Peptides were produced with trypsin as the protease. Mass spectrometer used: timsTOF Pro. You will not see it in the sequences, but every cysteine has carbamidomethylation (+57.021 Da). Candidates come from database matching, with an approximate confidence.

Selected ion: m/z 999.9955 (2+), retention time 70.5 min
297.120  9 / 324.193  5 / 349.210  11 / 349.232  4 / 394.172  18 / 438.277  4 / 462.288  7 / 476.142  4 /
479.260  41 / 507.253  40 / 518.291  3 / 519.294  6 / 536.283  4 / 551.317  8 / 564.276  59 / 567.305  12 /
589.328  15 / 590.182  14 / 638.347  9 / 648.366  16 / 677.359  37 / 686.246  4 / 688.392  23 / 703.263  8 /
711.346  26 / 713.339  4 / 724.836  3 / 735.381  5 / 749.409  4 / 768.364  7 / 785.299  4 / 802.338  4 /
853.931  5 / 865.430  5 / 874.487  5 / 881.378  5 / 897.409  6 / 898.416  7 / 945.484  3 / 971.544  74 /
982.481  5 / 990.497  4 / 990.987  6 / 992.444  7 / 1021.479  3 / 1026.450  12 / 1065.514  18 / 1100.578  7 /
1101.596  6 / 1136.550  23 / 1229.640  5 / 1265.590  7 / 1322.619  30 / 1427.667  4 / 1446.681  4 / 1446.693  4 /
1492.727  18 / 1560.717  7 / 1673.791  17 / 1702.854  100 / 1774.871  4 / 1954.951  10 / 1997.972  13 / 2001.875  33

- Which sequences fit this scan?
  {"(-17.03)-QGQPIGLGEASNDTWITTK": 0.99}

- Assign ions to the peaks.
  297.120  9 b3+ / 324.193  5 unknown / 349.210  11 y3+ / 349.232  4 unknown / 394.172  18 b4+ / 438.277  4 unknown / 462.288  7 y4+ / 476.142  4 unknown /
479.260  41 a5+ / 507.253  40 b5+ / 518.291  3 unknown / 519.294  6 unknown / 536.283  4 a6+ / 551.317  8 unknown / 564.276  59 b6+ / 567.305  12 unknown /
589.328  15 unknown / 590.182  14 unknown / 638.347  9 unknown / 648.366  16 y5+ / 677.359  37 b7+ / 686.246  4 unknown / 688.392  23 unknown / 703.263  8 unknown /
711.346  26 unknown / 713.339  4 unknown / 724.836  3 unknown / 735.381  5 unknown / 749.409  4 y6+ / 768.364  7 unknown / 785.299  4 unknown / 802.338  4 unknown /
853.931  5 unknown / 865.430  5 unknown / 874.487  5 unknown / 881.378  5 unknown / 897.409  6 unknown / 898.416  7 unknown / 945.484  3 unknown / 971.544  74 unknown /
982.481  5 unknown / 990.497  4 unknown / 990.987  6 precursor-H2O++ / 992.444  7 unknown / 1021.479  3 b11+ / 1026.450  12 unknown / 1065.514  18 y9+ / 1100.578  7 unknown /
1101.596  6 unknown / 1136.550  23 y10+ / 1229.640  5 unknown / 1265.590  7 y11+ / 1322.619  30 y12+ / 1427.667  4 unknown / 1446.681  4 unknown / 1446.693  4 unknown /
1492.727  18 y14+ / 1560.717  7 unknown / 1673.791  17 unknown / 1702.854  100 y16+ / 1774.871  4 unknown / 1954.951  10 unknown / 1997.972  13 unknown / 2001.875  33 unknown